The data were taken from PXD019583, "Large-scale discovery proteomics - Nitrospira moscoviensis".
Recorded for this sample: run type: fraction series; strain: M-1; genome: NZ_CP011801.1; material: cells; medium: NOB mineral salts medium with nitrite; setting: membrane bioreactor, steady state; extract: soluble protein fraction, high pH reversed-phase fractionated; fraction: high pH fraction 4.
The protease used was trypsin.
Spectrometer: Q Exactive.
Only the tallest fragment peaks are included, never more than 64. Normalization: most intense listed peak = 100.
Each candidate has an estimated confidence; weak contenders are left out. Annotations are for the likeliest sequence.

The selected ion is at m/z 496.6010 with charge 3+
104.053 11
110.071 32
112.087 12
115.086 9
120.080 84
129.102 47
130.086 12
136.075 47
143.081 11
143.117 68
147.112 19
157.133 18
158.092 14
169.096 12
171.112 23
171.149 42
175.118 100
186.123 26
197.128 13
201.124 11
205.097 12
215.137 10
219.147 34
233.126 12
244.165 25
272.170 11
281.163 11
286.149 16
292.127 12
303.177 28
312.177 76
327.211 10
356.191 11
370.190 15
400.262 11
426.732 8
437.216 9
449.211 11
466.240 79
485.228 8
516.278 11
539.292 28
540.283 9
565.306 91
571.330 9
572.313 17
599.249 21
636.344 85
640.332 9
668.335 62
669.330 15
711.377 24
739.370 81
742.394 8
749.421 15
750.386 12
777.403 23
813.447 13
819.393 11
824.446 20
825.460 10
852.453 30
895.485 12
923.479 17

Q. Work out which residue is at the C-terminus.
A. Arginine (R).

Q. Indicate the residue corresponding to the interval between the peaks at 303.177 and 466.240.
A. The step is 163.063; tyrosine (Y) has residue mass 163.063 and matches it.

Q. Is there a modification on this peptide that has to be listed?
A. No reportable modification.

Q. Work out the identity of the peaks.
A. 175.118: y1; 565.306: y4; 636.344: y5; 739.370: b7; 466.240: y3; 143.117: a2; 668.335: b6; 136.075: immonium Y; 852.453: b8; 539.292: b5; 303.177: y2; 711.377: a7; 171.112: b2; 286.149: y2-NH3; 370.190: b7²⁺; 749.421: y6; 158.092: y1-NH3; 112.087: immonium R-NH3; 292.127: int YQ; 449.211: y3-NH3; 327.211: b3; 426.732: b8²⁺

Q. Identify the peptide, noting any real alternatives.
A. LGRPDEALAVYQR
Assignment confidence: 0.99
Alternative assignments: none close

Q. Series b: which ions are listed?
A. b2, b3, b5, b6, b7 and b8.